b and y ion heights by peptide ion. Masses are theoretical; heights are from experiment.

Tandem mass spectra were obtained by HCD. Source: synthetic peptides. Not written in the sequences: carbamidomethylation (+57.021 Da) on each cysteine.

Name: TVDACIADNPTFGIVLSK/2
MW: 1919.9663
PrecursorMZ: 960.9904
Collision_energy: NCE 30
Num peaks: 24
147.113 11 y1
201.123 39 b2
234.145 44 y2
316.150 63 b3
347.229 45 y3
387.187 31 b4
446.297 58 y4
547.218 20 b5
559.381 9 y5
616.403 44 y6
660.302 10 b6
731.339 4 b7
763.471 25 y7
846.366 5 b8
864.519 8 y8
961.572 100 y9
1075.615 36 y10
1190.642 42 y11
1261.679 84 y12
1362.599 1 b13
1374.763 28 y13
1534.793 11 y14
1605.830 3 y15
1720.857 4 y16

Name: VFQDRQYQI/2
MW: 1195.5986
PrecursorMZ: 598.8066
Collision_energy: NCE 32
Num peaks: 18
132.102 8 y1
247.144 30 b2
260.160 10 y2
375.203 3 b3
387.698 3 b6++
423.224 2 y3
469.230 4 b7++
490.230 2 b4
533.259 2 b8++
551.282 2 y4
646.331 14 b5
707.383 11 y5
774.389 33 b6
822.410 34 y6
937.453 51 b7
950.469 100 y7
1065.511 18 b8
1097.537 20 y8

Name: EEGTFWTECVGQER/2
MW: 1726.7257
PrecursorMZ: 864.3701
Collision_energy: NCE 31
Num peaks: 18
175.119 12 y1
259.092 7 b2
304.162 5 y2
316.114 4 b3
417.162 6 b4
432.220 4 y3
489.242 31 y4
564.230 2 b5
582.759 2 y9++
588.310 9 y5
748.341 29 y6
750.309 2 b6
877.383 34 y7
978.431 100 y8
1164.510 93 y9
1311.579 38 y10
1412.626 4 y11
1469.648 12 y12

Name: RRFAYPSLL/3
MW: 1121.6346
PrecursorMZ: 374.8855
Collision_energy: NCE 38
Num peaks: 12
132.102 100 y1
157.108 11 b2++
230.643 12 b3++
245.186 6 y2
266.161 42 b4++
347.693 66 b5++
396.219 37 b6++
439.735 14 b7++
460.278 3 b3
531.315 12 b4
694.378 20 b5
791.431 11 b6

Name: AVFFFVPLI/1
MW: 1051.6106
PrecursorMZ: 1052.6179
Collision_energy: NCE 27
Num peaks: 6
318.181 43 b3
342.239 62 y3
441.307 19 y4
465.250 68 b4
612.318 100 b5
711.386 25 b6

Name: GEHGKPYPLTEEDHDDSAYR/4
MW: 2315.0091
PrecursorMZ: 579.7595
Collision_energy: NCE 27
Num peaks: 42
175.119 5 y1
187.071 7 b2
303.653 3 b6++
324.130 16 b3
338.182 2 y2
381.152 4 b4
385.185 50 b7++
409.219 4 y3
432.186 17 y7++
433.711 15 b8++
489.699 21 y8++
490.253 23 b9++
496.251 14 y4
509.247 8 b5
516.558 75 y13+++
530.911 11 b14+++
540.777 5 b10++
554.221 8 y9++
569.253 17 b15+++
603.264 6 y15+++
605.299 3 b11++
606.299 6 b6
607.596 9 b16+++
611.278 19 y5
618.742 13 y10++
645.962 2 y16+++
664.969 12 y17+++
669.266 88 y11++
710.656 29 y18+++
725.808 43 y12++
726.305 52 y6
727.333 20 b13++
769.363 33 b7
774.334 100 y13++
855.866 3 y14++
863.364 4 y7
904.392 11 y15++
978.391 3 y8
979.500 1 b9
1107.434 2 y9
1236.476 2 y10
1337.524 2 y11

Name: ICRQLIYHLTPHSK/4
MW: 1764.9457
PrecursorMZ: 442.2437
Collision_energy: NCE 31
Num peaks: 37
147.113 20 y1
215.615 1 b3++
228.134 2 y6+++
234.145 33 y2
234.632 4 y4++
273.821 2 y7+++
274.122 2 b2
279.644 12 b4++
328.175 3 y8+++
336.187 6 b5++
362.196 4 b8+++
371.204 22 y3
392.729 3 b6++
410.227 33 y7++
430.223 5 b3
433.573 1 b10+++
468.257 49 y4
474.260 6 b7++
491.759 15 y8++
498.284 9 y12+++
540.621 5 b13+++
542.790 24 b8++
548.301 7 y9++
551.628 100 y13+++
558.282 33 b4
569.304 25 y5
599.332 3 b9++
604.843 2 y10++
649.856 5 b10++
671.366 42 b5
682.388 28 y6
698.382 7 b11++
784.450 9 b6
819.447 11 y7
947.513 16 b7
982.510 7 y8
1084.572 3 b8

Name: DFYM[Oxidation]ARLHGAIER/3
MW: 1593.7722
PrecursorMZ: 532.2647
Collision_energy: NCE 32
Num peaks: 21
175.119 27 y1
263.103 27 b2
304.162 2 y2
341.685 12 y6++
398.227 1 y7++
400.673 2 b6++
417.246 5 y3
426.166 7 b3
476.278 10 y8++
488.283 7 y4
511.796 47 y9++
525.745 3 b8++
545.304 52 y5
585.314 58 y10++
589.774 2 b10++
666.846 100 y11++
682.363 7 y6
740.380 3 y12++
795.447 3 y7
800.340 4 b6
913.424 3 b7